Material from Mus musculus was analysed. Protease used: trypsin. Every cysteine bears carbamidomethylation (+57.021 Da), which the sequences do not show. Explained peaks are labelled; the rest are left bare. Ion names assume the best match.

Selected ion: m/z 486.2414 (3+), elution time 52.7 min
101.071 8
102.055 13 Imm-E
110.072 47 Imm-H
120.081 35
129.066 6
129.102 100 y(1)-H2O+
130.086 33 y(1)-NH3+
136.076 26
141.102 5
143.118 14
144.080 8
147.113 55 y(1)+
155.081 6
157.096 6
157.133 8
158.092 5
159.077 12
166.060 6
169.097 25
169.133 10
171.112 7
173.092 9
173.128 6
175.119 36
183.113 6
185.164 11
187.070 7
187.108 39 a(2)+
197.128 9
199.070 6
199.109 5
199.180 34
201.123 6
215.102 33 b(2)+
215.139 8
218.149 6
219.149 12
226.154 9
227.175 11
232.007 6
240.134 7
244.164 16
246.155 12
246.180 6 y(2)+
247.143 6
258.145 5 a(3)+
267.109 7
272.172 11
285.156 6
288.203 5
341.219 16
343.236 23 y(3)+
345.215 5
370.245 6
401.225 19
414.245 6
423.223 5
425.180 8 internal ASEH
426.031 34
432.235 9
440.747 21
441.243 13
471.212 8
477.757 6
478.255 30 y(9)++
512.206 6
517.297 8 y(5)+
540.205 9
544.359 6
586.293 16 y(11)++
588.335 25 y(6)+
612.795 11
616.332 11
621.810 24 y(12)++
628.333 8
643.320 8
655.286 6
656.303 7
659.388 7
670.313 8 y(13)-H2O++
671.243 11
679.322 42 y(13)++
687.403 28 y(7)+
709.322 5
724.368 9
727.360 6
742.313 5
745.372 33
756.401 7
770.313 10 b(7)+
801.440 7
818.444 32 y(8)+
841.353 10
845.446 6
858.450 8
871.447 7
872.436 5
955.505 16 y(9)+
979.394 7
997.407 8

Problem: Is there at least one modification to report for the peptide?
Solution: The answer is no.

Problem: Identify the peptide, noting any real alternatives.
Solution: VDASEHMVASSPVK [confident]
Likely interfering peptide: IIEVGDTPK/2 at m/z 486.27, with b(2)+ 227.175, y(2)+ 244.164, y(3)+ 345.215, y(6)+ 616.332, y(7)+ 745.372, y(8)+ 858.450